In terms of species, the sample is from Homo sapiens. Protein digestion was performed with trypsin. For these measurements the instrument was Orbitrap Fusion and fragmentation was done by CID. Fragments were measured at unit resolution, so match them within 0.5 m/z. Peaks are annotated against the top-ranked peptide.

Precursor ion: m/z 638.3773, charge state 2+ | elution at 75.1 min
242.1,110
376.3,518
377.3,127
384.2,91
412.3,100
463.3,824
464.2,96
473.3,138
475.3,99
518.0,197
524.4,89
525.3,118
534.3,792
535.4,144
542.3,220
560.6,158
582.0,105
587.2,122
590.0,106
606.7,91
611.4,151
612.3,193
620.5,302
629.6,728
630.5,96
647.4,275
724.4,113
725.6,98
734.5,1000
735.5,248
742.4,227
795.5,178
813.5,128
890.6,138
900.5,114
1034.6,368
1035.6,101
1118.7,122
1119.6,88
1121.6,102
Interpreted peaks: 242.1 -> b2 | 376.3 -> y1 | 377.3 -> y1 isotope | 463.3 -> y2 | 464.2 -> y2 isotope | 518.0 -> y9++ | 524.4 -> b6-H2O | 525.3 -> b6-NH3 | 534.3 -> y3 | 535.4 -> y3 isotope | 542.3 -> b6 | 582.0 -> y10++ | 611.4 -> b7-H2O | 612.3 -> b7-NH3 | 629.6 -> p-H2O++ | 647.4 -> y4 | 724.4 -> b8-H2O | 734.5 -> y5 | 735.5 -> y5 isotope | 742.4 -> b8 | 795.5 -> b9-H2O | 813.5 -> b9 | 890.6 -> y7 | 900.5 -> b10 | 1034.6 -> y9 | 1035.6 -> y9 isotope
Peptide matches:
* LQGSGVSLASK(tmt)	confident, 99%
Modifications: a TMT 6/10/11-plex tag on K11
Elemental formula: C52[13C]4H99N14[15N]O18
Monoisotopic mass: 1274.7397 Da
Precursor mass error: +0.3 ppm
Backbone bonds with an ion: 8 of 10
Precursor neutral mass: 1274.740 Da
Residues the ladder does not order: G3-S4, G5-V6